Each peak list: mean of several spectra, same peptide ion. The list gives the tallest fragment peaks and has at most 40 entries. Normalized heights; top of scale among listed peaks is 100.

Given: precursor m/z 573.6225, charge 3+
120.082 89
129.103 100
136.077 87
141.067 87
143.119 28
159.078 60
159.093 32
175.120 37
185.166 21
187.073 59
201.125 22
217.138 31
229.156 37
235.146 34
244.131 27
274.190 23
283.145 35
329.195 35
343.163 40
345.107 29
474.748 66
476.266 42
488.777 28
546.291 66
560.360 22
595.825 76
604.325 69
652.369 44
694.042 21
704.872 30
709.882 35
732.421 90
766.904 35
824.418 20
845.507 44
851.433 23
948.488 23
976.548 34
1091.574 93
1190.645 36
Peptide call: ADNDLVDMIKQFGPR
Match confidence: very strong
Modifications: none
Theoretical neutral mass: 1717.8458 Da
Protein match: Mannonate dehydratase (uxuA, P24215)
Order taken from the database: G13-P14
Peaks accounted for:
120.082 89 imm. F
129.103 100 unknown
136.077 87 unknown
141.067 87 unknown
143.119 28 unknown
159.078 60 a2
159.093 32 unknown
175.120 37 y1
185.166 21 unknown
187.073 59 b2
201.125 22 unknown
217.138 31 unknown
229.156 37 unknown
235.146 34 unknown
244.131 27 unknown
274.190 23 unknown
283.145 35 unknown
329.195 35 y3
343.163 40 int. NDL
345.107 29 int. DND
474.748 66 unknown
476.266 42 y4
488.777 28 y8(2+)
546.291 66 y9(2+)
560.360 22 unknown
595.825 76 y10(2+)
604.325 69 y5
652.369 44 y11(2+)
694.042 21 unknown
704.872 30 unknown
709.882 35 y12(2+)
732.421 90 y6
766.904 35 y13(2+)
824.418 20 y14(2+)
845.507 44 y7
851.433 23 unknown
948.488 23 unknown
976.548 34 y8
1091.574 93 y9
1190.645 36 y10

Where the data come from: Organism: Escherichia coli. Spectra were acquired by HCD fragmentation.